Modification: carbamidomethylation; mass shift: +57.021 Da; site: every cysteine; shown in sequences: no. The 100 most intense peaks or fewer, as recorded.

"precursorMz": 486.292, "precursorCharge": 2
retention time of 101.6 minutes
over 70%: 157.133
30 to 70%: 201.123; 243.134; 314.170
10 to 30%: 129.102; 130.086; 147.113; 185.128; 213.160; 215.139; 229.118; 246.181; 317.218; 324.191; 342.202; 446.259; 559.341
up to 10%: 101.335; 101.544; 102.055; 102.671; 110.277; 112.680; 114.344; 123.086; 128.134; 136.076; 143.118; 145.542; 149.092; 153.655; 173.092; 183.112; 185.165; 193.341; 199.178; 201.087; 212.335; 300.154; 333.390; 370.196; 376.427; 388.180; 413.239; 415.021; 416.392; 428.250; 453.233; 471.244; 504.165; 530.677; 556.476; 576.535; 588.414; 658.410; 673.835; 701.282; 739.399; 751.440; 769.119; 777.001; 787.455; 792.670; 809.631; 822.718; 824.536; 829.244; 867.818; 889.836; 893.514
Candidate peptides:
- ALEVLEAVK [very high, 99%]
Modifications: none
Chemical formula: C44H78N10O14
Share of listed intensity explained: 75%
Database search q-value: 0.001
Observed mass: 970.569 Da
Stretches of unproven order: A1-L2
Assignments:
102.055 → Imm-E
129.102 → y1-H2O
130.086 → y1-NH3
147.113 → y1
157.133 → a2
173.092 → internal EA-CO
185.128 → b2
185.165 → internal VL-CO
201.087 → internal EA
201.123 → internal EV-CO
213.160 → internal VL
215.139 → internal LE-CO
229.118 → internal EV
243.134 → internal LE
246.181 → y2
300.154 → internal EAV
314.170 → b3
317.218 → y3
324.191 → internal LEV-H2O
342.202 → internal LEV
413.239 → b4
428.250 → y4-H2O
446.259 → y4
471.244 → internal EVLE
559.341 → y5
658.410 → y6
787.455 → y7

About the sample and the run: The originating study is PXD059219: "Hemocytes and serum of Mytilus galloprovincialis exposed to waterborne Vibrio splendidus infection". The biological source of the sample is Mytilus galloprovincialis. Sample conditions: run type: fraction series; material: hemocytes; tmt mix: 5 control and 5 Vibrio splendidus infected pools; fraction: high pH fraction 1. The enzyme used for digestion was trypsin. These spectra were measured on LTQ Orbitrap Elite.